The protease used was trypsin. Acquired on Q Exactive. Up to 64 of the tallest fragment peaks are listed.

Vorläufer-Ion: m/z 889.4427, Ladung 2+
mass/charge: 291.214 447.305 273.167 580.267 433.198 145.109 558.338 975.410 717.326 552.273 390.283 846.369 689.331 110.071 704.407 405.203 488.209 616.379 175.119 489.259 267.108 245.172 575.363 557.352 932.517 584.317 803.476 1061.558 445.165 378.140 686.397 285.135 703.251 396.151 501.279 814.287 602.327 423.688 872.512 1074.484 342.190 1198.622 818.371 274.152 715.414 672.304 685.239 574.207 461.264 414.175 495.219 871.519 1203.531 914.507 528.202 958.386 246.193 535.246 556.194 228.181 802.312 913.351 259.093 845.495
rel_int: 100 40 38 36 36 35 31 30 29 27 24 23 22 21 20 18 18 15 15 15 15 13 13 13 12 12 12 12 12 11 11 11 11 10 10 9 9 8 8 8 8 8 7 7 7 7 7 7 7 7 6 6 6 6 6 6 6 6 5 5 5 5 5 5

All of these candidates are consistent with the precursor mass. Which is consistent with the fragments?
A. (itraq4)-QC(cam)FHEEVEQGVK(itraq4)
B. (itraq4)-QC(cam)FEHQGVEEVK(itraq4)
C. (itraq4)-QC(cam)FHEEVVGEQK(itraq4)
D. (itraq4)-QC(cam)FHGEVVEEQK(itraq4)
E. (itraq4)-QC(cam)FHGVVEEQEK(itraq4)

(itraq4)-QC(cam)FHEEVEQGVK(itraq4), option A. How many b and y ions does each candidate match? 18 for A, 8 for B, 14 for C, 7 for D and 7 for E.

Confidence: almost certain, 99%
Peak annotations: y1 (291.21) | y3 (447.31) | b1 (273.17) | b3 (580.27) | b2 (433.20) | whole tag (145.11) | y4-NH3 (558.34) | b6 (975.41) | b4 (717.33) | a3 (552.27) | y2 (390.28) | b5 (846.37) | a4 (689.33) | imm. H (110.07) | y5 (704.41) | a2 (405.20) | b6^2 (488.21) | int HE (267.11) | a1 (245.17) | y4 (575.36) | y4-H2O (557.35) | y7 (932.52) | y6 (803.48) | y8 (1061.56) | int C(cam)FH (445.17) | int HEE-H2O (378.14) | y5-H2O (686.40) | int FH (285.14) | int HEE (396.15) | b7 (1074.48) | y9 (1198.62) | a5 (818.37) | int C(cam)FHE (574.21) | int FHE (414.18) | int HEEV (495.22) | b8 (1203.53) | y7-H2O (914.51) | b6-NH3 (958.39) | int EE (259.09)